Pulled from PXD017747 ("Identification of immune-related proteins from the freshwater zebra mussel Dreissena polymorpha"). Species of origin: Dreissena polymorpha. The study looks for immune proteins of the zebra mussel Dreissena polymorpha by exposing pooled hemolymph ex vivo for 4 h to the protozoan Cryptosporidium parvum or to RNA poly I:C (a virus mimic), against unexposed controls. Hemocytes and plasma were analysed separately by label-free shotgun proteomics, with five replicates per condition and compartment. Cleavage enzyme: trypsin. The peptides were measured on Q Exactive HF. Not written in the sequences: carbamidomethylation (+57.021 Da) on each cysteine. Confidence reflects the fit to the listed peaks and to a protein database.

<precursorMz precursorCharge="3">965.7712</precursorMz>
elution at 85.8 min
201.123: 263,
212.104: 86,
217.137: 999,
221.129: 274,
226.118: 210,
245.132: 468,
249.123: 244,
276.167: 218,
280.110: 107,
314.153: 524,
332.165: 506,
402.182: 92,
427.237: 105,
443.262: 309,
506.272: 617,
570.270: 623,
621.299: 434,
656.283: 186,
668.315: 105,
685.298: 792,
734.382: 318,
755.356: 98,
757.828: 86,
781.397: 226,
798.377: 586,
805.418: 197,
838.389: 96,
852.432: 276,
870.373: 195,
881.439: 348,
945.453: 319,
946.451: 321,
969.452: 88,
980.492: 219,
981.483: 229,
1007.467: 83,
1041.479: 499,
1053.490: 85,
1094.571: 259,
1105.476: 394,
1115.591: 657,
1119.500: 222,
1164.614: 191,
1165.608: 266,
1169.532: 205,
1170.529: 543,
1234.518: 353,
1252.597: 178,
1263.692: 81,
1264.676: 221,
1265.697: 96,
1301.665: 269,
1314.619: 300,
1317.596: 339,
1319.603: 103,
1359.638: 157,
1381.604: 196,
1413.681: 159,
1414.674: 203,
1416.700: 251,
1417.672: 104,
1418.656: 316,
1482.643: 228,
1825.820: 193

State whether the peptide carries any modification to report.
Yes. Reportable: oxidation on M22.

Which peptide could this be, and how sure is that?
#1 IMSIVDPNHSGYVTFECFLDFM[+15.9949]TR | 0.90

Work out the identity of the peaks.
a(2)	217.137
y(5)	685.298
y(4)	570.270
y(4)-CH4SO	506.272
y(6)	798.377
y(9)-CH4SO	1170.529
b(3)-H2O	314.153
b(3)	332.165
y(8)-CH4SO	1041.479
b(2)	245.132
y(5)-CH4SO	621.299
y(8)	1105.476
y(9)	1234.518
y(22)-NH3(2+)	1317.596
y(7)+i	946.451
y(7)	945.453
y(6)-CH4SO	734.382
b(12)	1314.619
b(8)-H2O	852.432
internal TF-CO	221.129
internal SI	201.123
internal TF	249.123
y(11)	1482.643
y(2)	276.167
b(13)+i	1414.674
y(10)	1381.604
internal PNHSGY	656.283
b(13)	1413.681
b(4)-H2O	427.237
y(3)(2+)	212.104
Apparently also in the isolation window: NVMGIDWPSVTWQELR [z=2] - b(4) 402.182, y(9) 1115.591, y(10) 1301.665, y(11) 1416.700